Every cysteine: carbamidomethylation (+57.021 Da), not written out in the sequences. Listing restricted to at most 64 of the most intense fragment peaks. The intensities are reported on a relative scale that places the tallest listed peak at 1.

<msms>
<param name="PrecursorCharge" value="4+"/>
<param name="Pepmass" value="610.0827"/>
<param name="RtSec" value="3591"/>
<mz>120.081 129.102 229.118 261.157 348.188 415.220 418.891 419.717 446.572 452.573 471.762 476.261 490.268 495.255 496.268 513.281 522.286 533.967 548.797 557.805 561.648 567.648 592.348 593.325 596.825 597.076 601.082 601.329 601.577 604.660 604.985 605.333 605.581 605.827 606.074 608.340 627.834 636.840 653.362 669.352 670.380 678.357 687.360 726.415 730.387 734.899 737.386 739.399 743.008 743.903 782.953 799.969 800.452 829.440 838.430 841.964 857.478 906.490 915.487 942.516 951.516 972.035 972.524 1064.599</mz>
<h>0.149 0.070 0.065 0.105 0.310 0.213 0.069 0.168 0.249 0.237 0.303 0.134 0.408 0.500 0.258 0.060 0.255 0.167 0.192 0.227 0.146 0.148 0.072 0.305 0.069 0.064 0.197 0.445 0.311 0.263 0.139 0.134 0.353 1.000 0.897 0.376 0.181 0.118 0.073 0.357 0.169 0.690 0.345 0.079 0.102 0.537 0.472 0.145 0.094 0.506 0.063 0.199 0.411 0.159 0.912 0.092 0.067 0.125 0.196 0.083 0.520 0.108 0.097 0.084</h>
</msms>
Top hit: LPHHSSAVITAASTLLTELFSNK
Certainty: secure, 99%
Formula: C109H177N29O34
Matched intensity: 74%
Measured neutral mass: 2436.302 Da
Order not shown by the fragments: L1-V8, N22-K23
Marked peaks: 261.157 -> y2, 348.188 -> y3, 495.255 -> y4, 608.340 -> y5, 737.386 -> y6, 838.430 -> y7, 419.717 -> y7^2, 951.516 -> y8, 476.261 -> y8^2, 1064.599 -> y9, 829.440 -> b8, 415.220 -> b8^2, 942.516 -> b9, 471.762 -> b9^2, 522.286 -> b10^2, 557.805 -> b11^2, 593.325 -> b12^2, 636.840 -> b13^2, 687.360 -> b14^2, 743.903 -> b15^2, 496.268 -> b15^3, 800.452 -> b16^2, 533.967 -> b16^3, 567.648 -> b17^3, 915.487 -> b18^2, 972.035 -> b19^2, 129.102 -> y1-H2O, 653.362 -> y12-H2O^2, 739.399 -> y14-H2O^2, 513.281 -> b10-H2O^2, 548.797 -> b11-H2O^2, 627.834 -> b13-H2O^2, 678.357 -> b14-H2O^2, 734.899 -> b15-H2O^2, 841.964 -> b17-H2O^2, 906.490 -> b18-H2O^2, 605.581 -> precursor-H2O^4, 605.827 -> precursor-NH3^4, 120.081 -> immonium F, 606.074 -> precursor-NH3^4 iso1

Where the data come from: MS/MS fragmentation: HCD. The sample consists of synthetic peptides.